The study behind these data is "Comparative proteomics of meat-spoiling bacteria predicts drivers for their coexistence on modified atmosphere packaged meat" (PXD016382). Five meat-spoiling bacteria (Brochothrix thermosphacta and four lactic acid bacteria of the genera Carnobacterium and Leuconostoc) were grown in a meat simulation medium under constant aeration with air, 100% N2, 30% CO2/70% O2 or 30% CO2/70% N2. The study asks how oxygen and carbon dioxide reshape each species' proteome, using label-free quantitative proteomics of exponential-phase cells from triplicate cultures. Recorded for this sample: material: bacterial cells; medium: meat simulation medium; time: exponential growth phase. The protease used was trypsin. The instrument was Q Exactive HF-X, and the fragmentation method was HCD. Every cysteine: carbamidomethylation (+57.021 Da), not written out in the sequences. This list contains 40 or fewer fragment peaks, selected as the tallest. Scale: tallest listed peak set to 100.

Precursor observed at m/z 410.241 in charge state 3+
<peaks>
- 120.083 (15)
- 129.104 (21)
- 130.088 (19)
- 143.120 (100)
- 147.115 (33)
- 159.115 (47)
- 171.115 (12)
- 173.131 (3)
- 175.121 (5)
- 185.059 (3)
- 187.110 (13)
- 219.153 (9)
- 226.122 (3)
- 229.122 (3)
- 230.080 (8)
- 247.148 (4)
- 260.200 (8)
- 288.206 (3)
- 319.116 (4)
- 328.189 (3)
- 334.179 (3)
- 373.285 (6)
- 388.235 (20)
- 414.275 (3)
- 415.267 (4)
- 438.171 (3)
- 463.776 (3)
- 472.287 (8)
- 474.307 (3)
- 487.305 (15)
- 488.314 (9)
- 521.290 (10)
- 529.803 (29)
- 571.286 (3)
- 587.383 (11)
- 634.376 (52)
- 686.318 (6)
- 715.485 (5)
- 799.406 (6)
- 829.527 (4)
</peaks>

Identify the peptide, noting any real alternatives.
GLDNNKVDLIK (99%)

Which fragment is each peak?
129.104 [y1-H2O]; 130.088 [y1-NH3]; 143.120 [a2]; 147.115 [y1]; 171.115 [b2]; 229.122 [internal LD]; 230.080 [internal DN]; 260.200 [y2]; 328.189 [internal VDL]; 373.285 [y3]; 415.267 [y7²⁺]; 463.776 [y8-NH3²⁺]; 472.287 [y8²⁺]; 488.314 [y4]; 521.290 [y9-NH3²⁺]; 529.803 [y9²⁺]; 587.383 [y5]; 715.485 [y6]; 829.527 [y7]
Another precursor seems to contribute: SVFVVNR [z=2] - 175.121 [y1]; 187.110 [b2]; 334.179 [b3]; 388.235 [y3]; 487.305 [y4]; 634.376 [y5]